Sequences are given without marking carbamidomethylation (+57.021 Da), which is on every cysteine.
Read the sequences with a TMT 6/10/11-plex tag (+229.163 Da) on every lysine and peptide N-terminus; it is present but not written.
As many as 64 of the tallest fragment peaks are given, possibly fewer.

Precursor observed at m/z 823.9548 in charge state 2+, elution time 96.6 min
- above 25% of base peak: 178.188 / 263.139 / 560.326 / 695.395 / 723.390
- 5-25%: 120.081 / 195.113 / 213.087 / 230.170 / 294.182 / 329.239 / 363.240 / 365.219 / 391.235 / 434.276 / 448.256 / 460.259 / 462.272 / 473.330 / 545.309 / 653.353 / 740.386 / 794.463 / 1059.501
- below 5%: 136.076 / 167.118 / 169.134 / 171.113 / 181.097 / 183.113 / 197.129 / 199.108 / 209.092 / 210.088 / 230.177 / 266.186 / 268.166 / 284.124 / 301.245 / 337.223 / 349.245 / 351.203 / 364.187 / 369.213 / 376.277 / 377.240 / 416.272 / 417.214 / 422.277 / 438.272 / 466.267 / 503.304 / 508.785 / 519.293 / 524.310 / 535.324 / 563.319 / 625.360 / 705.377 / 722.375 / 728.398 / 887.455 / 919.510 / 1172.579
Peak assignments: 263.139 y2 +PF, 364.187 y3 +T, 728.398 y7, 329.239 b1 +V, 416.272 b2 +S, 503.304 b3 +S, 560.326 b4 +G, 723.390 b5 +Y, 919.510 b7 +VP, 417.214 y4-H2O, 705.377 b5-H2O, 301.245 a1, 695.395 a5, 167.118 int(PP-CO), 169.134 int(VP-CO), 171.113 int(VA), 181.097 int(TP-H2O), 195.113 int(PP), 197.129 int(VP), 199.108 int(TP), 268.166 int(PVA), 294.182 int(VPP), 365.219 int(PPVA), 369.213 int(PVAT), 391.235 int(VPPP), 462.272 int(PPPVA), 466.267 int(PPVAT), 563.319 int(PPPVAT), 120.081 imm F, 136.076 imm Y, 230.170 intact tag
Candidates, best first:
  VSSGYVPPPVATPF, probability 0.99
Monoisotopic mass: 1645.8918 Da
Precursor error: +1.9 ppm
Explained intensity: 67%
Bonds covered: 8 of 13
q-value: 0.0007
Species: Homo sapiens
Residues the ladder does not order: V6-P7, P8-A11, P13-F14

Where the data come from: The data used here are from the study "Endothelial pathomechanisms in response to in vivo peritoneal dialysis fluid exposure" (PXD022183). Organism of origin: Homo sapiens. Micro-dissected arteriolar rings lysed in urea/thiourea/CHAPS buffer, FASP tryptic digestion, TMT 10-plex labelling, pooled, high-pH reverse-phase offline fractionation, low-pH nano-LC-MS/MS with data-dependent top-15 HCD on Orbitrap. The sample was digested using trypsin. Peptides were fragmented with HCD and the spectra were recorded on Q Exactive.